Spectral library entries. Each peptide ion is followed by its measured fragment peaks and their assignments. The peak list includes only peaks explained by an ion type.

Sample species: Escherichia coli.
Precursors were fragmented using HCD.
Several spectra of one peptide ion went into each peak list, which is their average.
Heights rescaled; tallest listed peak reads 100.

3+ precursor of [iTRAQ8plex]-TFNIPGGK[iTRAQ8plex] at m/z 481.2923
(127.088;10) "internal PG-CO"
(155.082;15) "internal PG"
(212.104;4) "internal PGG"
(262.120;9) "internal FN"
(268.163;2) "internal IPG"
(305.211;12) "tag ion"
(325.185;2) "internal NIP"
(331.711;39) "y4++"
(378.264;2) "a1"
(388.249;27) "y5++"
(406.260;28) "b1"
(451.318;13) "y1"
(508.340;18) "y2"
(525.336;7) "a2"
(535.318;8) "b2-H2O"
(553.329;25) "b2"
(565.362;53) "y3"
(639.378;12) "a3"
(649.362;6) "b3-H2O"
(662.415;54) "y4"
(667.373;100) "b3"
(752.463;7) "a4"
(780.458;8) "b4"
Reliability: secure, 99%

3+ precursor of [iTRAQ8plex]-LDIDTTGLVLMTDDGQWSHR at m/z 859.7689
(101.072;23) "Q immonium"
(104.054;32) "M immonium"
(110.072;59) "H immonium"
(158.094;12) "y1-NH3"
(159.093;35) "W immonium"
(175.120;91) "y1"
(295.153;12) "y2-NH3"
(305.211;46) "tag ion"
(312.181;20) "y2"
(399.212;28) "y3"
(418.297;64) "b1"
(585.292;29) "y4"
(646.410;34) "b3"
(761.438;57) "b4"
(770.374;86) "y6"
(844.476;14) "b5-H2O"
(885.401;51) "y7"
(945.532;10) "b6-H2O"
(963.535;17) "b6"
(1000.432;39) "y8"
(1002.556;32) "b7-H2O"
(1003.544;15) "b7-H2O M+1"
(1101.477;87) "y9"
(1105.644;22) "a8"
(1133.642;100) "b8"
(1345.595;64) "y11"
(1444.674;19) "y12"
Reliability: secure, 99%